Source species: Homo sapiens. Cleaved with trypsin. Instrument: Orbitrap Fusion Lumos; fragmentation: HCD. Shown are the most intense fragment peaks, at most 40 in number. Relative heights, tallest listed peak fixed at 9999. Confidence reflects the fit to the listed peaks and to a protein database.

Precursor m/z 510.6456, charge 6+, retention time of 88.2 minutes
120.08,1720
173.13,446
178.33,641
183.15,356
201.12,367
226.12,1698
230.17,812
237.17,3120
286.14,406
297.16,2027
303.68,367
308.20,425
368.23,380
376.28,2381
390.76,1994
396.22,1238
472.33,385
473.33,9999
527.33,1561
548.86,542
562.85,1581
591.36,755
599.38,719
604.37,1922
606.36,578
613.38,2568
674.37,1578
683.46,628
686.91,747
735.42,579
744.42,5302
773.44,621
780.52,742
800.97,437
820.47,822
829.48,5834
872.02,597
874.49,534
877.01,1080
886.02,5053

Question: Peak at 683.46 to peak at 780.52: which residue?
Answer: Spacing 97.06 -> proline (P), residue mass 97.05.

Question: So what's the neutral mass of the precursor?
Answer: M = (m/z − 1.00728) × 6 = 3057.830 Da.

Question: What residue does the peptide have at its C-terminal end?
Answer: The residue is lysine (K).

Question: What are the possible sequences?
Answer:
  SLK[TMT6plex]RPLEATFDLGIPQAVLPPLPK[TMT6plex] (99%)

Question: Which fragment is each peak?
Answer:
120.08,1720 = imm. F
173.13,446 = a2
178.33,641 = unassigned
183.15,356 = unassigned
201.12,367 = b2
226.12,1698 = internal-PQ
230.17,812 = cleaved tag
237.17,3120 = y2 2+
286.14,406 = internal-DLG
297.16,2027 = internal-PQA
303.68,367 = unassigned
308.20,425 = internal-LPP
368.23,380 = unassigned
376.28,2381 = y1
390.76,1994 = y5 2+
396.22,1238 = internal-GIPQ
472.33,385 = unassigned
473.33,9999 = y2
527.33,1561 = b7 2+
548.86,542 = unassigned
562.85,1581 = b8 2+
591.36,755 = unassigned
599.38,719 = unassigned
604.37,1922 = b9-H2O 2+
606.36,578 = internal-PQAVLP
613.38,2568 = b9 2+
674.37,1578 = unassigned
683.46,628 = y4
686.91,747 = b10 2+
735.42,579 = b11-H2O 2+
744.42,5302 = b11 2+
773.44,621 = unassigned
780.52,742 = y5
800.97,437 = b12 2+
820.47,822 = b13-H2O 2+
829.48,5834 = b13 2+
872.02,597 = unassigned
874.49,534 = unassigned
877.01,1080 = b14-H2O 2+
886.02,5053 = b14 2+

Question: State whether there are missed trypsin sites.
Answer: The number of missed sites is 1: after K3.